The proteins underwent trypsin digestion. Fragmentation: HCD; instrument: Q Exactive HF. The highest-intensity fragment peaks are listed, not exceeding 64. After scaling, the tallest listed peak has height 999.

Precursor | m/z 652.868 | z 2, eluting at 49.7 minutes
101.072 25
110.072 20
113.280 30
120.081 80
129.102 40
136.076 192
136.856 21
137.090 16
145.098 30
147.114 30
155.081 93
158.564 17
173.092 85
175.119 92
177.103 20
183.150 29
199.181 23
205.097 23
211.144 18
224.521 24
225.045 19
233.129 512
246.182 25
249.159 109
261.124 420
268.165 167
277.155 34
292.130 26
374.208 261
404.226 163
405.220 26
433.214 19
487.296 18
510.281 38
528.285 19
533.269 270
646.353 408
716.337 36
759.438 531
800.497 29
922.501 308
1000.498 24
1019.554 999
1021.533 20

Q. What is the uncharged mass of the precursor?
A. Evaluating 2 × (m/z − 1.00728) gives 1303.721 Da.

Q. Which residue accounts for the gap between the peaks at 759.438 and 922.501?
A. The difference is 163.063, which corresponds to tyrosine (Y), residue mass 163.063.

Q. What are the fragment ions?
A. 175.119 = y1+; 404.226 = y4+; 533.269 = y5+; 646.353 = y6+; 759.438 = y7+; 922.501 = y8+; 1019.554 = y9+; 510.281 = y9++; 173.092 = b2+; 155.081 = b2-H2O+; 268.165 = b3-H2O+; 528.285 = b5-H2O+; 145.098 = a2+; 183.150 = IP-CO internal; 211.144 = IP internal; 233.129 = PY-CO internal; 249.159 = YL-CO internal; 261.124 = PY internal; 277.155 = YL internal; 374.208 = IPY internal; 136.076 = imm(Y)

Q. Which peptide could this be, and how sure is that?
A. ATIPYLIESAAR (0.99)

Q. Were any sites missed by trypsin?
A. No missed cleavages.

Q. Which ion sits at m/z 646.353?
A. The ion y6+ gives the peak at m/z 646.353; it corresponds to the last 6 residues (IESAAR), charge 1+.

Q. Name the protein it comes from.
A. 2,4-dienoyl-CoA reductase [(3E)-enoyl-CoA-producing] (SMACR_08571, A0A8S8ZVY2), residues 141 to 152.

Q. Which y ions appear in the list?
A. y1, y4, y5, y6, y7, y8 and y9.